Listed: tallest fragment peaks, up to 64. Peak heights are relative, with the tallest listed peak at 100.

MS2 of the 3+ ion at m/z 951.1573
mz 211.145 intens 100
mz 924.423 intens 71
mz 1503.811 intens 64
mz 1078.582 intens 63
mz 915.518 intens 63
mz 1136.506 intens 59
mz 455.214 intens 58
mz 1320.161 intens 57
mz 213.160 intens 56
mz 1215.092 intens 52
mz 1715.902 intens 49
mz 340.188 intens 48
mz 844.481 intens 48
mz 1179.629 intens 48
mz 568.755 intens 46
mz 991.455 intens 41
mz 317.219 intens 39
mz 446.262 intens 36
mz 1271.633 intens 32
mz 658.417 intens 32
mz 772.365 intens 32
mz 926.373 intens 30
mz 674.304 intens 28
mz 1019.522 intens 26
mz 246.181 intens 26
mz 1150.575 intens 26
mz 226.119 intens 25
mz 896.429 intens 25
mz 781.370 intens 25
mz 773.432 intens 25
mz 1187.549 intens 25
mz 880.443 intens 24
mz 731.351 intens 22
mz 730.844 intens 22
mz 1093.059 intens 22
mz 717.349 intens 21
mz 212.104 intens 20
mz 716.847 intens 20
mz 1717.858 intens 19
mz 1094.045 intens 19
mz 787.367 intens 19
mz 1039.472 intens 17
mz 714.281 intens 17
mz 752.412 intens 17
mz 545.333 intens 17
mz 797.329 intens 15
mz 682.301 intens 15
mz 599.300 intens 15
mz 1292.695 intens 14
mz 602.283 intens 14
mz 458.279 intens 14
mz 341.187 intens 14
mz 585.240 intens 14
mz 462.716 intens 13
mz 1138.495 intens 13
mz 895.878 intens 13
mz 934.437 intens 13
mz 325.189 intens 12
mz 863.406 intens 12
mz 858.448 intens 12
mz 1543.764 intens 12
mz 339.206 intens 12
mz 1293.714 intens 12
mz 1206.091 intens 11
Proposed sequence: IVPLEDFGGAHPDPNLTYAADLVEAVK (99%)
PTMs: none
Mass error: +2.1 ppm
Explained intensity: 57%
Cleavages seen: 17 of 26
Source protein: phosphoglucomutase (alpha-D-glucose-1,6-bisphosphate-dependent) (A0A8R2ANZ7)
Observed mass: 2850.450 Da
Order not shown by the fragments: I1-V2, G8-H11, P12-D13, P14-L16, A20-D21, V26-K27
Interpreted peaks:
| m/z | ion |
|---|---|
| 246.181 | y2 |
| 317.219 | y3 |
| 446.262 | y4 |
| 545.333 | y5 |
| 658.417 | y6 |
| 844.481 | y8 |
| 915.518 | y9 |
| 1078.582 | y10 |
| 1179.629 | y11 |
| 1503.811 | y14 |
| 752.412 | y14 2+ |
| 1715.902 | y16 |
| 858.448 | y16 2+ |
| 1019.522 | y20 2+ |
| 1093.059 | y21 2+ |
| 1150.575 | y22 2+ |
| 1215.092 | y23 2+ |
| 1271.633 | y24 2+ |
| 1320.161 | y25 2+ |
| 880.443 | y25 3+ |
| 213.160 | b2 |
| 1206.091 | y23-H2O 2+ |
| 211.145 | internal PL |
| 212.104 | internal PN |
| 325.189 | internal PNL |
| 340.188 | internal PLE |
| 455.214 | internal PLED |
| 602.283 | internal PLEDF |

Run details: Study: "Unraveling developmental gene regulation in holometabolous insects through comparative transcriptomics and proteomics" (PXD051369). The sample is from Bombyx mori. Sample conditions: material: whole animal; time: pupa, day 3 post-pupation; stage: pupa. Digestion of the proteins employed trypsin. Setup: Orbitrap Exploris 480, HCD.